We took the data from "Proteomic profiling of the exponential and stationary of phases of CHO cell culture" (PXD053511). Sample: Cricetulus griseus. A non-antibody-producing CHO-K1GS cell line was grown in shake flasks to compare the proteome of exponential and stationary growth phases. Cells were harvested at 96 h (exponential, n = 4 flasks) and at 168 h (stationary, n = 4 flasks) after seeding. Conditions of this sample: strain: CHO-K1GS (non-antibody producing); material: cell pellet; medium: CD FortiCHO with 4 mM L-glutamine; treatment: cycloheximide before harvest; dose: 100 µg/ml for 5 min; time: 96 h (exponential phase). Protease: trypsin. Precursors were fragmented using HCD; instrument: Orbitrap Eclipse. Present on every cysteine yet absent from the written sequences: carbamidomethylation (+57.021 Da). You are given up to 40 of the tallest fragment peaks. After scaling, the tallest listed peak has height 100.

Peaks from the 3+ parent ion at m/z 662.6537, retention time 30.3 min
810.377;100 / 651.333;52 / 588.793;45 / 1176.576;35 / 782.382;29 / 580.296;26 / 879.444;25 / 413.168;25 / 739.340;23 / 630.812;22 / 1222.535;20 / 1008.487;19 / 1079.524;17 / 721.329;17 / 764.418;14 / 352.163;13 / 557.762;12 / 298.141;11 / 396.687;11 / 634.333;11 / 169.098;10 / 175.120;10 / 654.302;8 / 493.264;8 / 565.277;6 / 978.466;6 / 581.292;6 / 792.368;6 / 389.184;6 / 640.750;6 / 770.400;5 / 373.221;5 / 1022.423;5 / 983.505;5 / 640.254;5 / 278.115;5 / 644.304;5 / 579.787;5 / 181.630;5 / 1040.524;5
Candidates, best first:
1. RYSSASSAPAEDIASSTSAK, probability 99%
PTMs: none | Calculated mass: 1984.9338 Da | Matched intensity: 79%
Identified fragments:
493.264  y5
580.296  y6 +S
651.333  y7 +A
764.418  y8 +I
879.444  y9 +D
1008.487  y10 +E
1079.524  y11 +A
1176.576  y12 +P
588.793  y12++
565.277  b5
739.340  b7 +SS
810.377  b8 +A
978.466  b10 +PA
1222.535  b12 +ED
579.787  y12-H2O++
721.329  b7-H2O
792.368  b8-H2O
396.687  b8-H2O++
782.382  a8
169.098  int AP
298.141  int PAE
413.168  int PAED